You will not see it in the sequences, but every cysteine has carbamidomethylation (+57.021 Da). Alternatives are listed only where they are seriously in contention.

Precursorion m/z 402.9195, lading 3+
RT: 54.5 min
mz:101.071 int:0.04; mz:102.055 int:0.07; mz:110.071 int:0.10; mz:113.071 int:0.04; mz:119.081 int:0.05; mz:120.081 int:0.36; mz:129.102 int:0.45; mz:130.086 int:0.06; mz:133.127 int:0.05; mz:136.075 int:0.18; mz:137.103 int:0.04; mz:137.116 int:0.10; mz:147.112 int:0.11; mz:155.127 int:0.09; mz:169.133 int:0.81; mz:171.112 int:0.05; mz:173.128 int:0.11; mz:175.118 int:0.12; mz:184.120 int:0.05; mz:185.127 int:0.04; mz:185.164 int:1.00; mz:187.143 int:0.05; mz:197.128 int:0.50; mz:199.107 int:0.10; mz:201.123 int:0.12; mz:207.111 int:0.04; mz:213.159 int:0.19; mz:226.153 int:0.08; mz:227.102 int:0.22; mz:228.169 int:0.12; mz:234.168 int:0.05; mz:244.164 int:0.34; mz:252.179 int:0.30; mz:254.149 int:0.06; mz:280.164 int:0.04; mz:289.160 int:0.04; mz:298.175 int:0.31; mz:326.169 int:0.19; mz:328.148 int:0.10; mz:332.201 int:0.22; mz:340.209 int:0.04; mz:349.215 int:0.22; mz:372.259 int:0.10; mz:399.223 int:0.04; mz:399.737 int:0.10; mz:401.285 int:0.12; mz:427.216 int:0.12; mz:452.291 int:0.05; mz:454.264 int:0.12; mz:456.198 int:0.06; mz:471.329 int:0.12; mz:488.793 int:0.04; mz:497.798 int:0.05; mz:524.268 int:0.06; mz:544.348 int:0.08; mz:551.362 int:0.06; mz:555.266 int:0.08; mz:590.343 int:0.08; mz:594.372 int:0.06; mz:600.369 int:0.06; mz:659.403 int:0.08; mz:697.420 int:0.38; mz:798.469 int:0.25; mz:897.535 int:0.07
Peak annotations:
| m/z | ion |
|---|---|
| 147.112 | y1 +K |
| 244.164 | y2 +P |
| 372.259 | y3 +K |
| 471.329 | y4 +V |
| 600.369 | y5 +E |
| 697.420 | y6 +P |
| 349.215 | y6^2+ |
| 798.469 | y7 +T |
| 399.737 | y7^2+ |
| 897.535 | y8 +V |
| 497.798 | y9^2+ +P |
| 332.201 | y9^3+ |
| 213.159 | b2 +LV |
| 129.102 | y1-H2O |
| 130.086 | y1-NH3 |
| 226.153 | y2-H2O |
| 340.209 | y6-H2O^2+ |
| 488.793 | y9-H2O^2+ |
| 185.164 | a2 |
| 280.164 | internal PVT-H2O |
| 298.175 | internal PVT |
| 326.169 | internal PEV |
| 328.148 | internal TPE |
| 427.216 | internal VTPE |
| 454.264 | internal PEVK |
| 524.268 | internal PVTPE |
| 102.055 | Imm-E |
Best candidate: LVPVTPEVKPK, 99%
Modifications: none; Formula: C57H99N13O15; Calculated mass: 1205.7384 Da; Error: -1.4 ppm; Matched intensity: 52%; Bond coverage: 9 of 10; Measured neutral mass: 1205.737 Da; Order taken from the database: L1-V2

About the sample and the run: Sample origin: Homo sapiens. Fragmentation technique: HCD.